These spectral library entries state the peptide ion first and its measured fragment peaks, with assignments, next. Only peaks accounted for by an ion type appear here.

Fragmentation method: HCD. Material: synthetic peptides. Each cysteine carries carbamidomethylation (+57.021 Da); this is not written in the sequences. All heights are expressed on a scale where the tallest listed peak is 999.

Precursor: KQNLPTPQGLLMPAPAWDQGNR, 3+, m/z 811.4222
(1355.66, 48) <y12>
(1321.74, 70) <b12>
(1242.57, 147) <y11>
(1190.70, 91) <b11>
(1111.53, 999) <y10>
(1094.52, 41) <y10-NH3>
(1077.61, 184) <b10>
(1014.47, 103) <y9>
(964.52, 144) <b9>
(943.44, 502) <y8>
(926.42, 32) <y8-NH3>
(846.38, 109) <y7>
(775.35, 154) <y6>
(682.39, 112) <b6>
(640.35, 33) <internal-PQGLLM>
(594.32, 83) <internal-PTPQGL>
(589.27, 105) <y5>
(556.77, 37) <y10^2 M+1>
(556.27, 36) <y10^2>
(539.30, 77) <b10^2>
(530.80, 62) <b10-NH3^2>
(509.31, 48) <internal-PQGLL>
(507.74, 29) <y9^2>
(484.29, 130) <b4>
(482.76, 80) <b9^2>
(474.24, 357) <y4>
(472.22, 305) <y8^2>
(470.20, 44) <internal-PAWD>
(467.26, 65) <b4-NH3>
(457.22, 42) <y4-NH3>
(396.22, 78) <internal-PQGL>
(346.18, 31) <y3>
(337.19, 29) <internal-PAPA>
(300.14, 31) <internal-MPA>
(283.14, 53) <internal-PQG>
(226.12, 112) <internal-PQ>
(199.11, 41) <internal-PT>
(175.12, 61) <y1>
(171.11, 40) <internal-GL>
(169.10, 156) <internal-PA>
(159.09, 34) <imm(W)>
(141.10, 128) <internal-PA-CO>
(120.08, 62) <b2-H2O^2>
Confidence: very high, 99%

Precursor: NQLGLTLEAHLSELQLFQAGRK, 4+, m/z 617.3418
(1389.78, 205) <y12>
(1276.70, 329) <y11>
(1060.62, 119) <y9>
(971.04, 138) <y17^2>
(947.55, 282) <y8>
(930.51, 110) <y8-NH3>
(920.51, 131) <y16^2>
(863.96, 140) <y15^2>
(819.48, 675) <y7>
(799.45, 153) <y14^2>
(763.93, 196) <y13^2>
(706.40, 999) <y6>
(695.38, 103) <y12^2>
(689.38, 108) <y6-NH3>
(559.33, 793) <y5>
(542.30, 182) <y5-NH3>
(451.23, 137) <internal-LEAH>
(431.28, 455) <y4>
(413.22, 102) <b4>
(360.23, 198) <y3>
(356.19, 195) <b3>
(353.70, 141) <y6^2>
(338.15, 141) <internal-EAH>
(272.16, 187) <internal-GLT>
(254.15, 126) <internal-GLT-H2O>
(251.15, 162) <internal-HL>
(243.11, 854) <b2>
(242.15, 137) <internal-QL>
(226.08, 565) <b2-NH3>
(215.14, 194) <internal-LT>
(209.10, 121) <internal-AH>
(197.13, 146) <internal-LT-H2O>
(187.14, 194) <internal-LT-CO>
(171.11, 208) <internal-LG>
(147.11, 130) <y1>
(143.12, 331) <internal-LG-CO>
(129.10, 261) <y1-H2O>
(120.08, 674) <imm(F)>
(110.07, 257) <imm(H)>
(101.07, 92) <imm(Q)>
Confidence: very high, 99%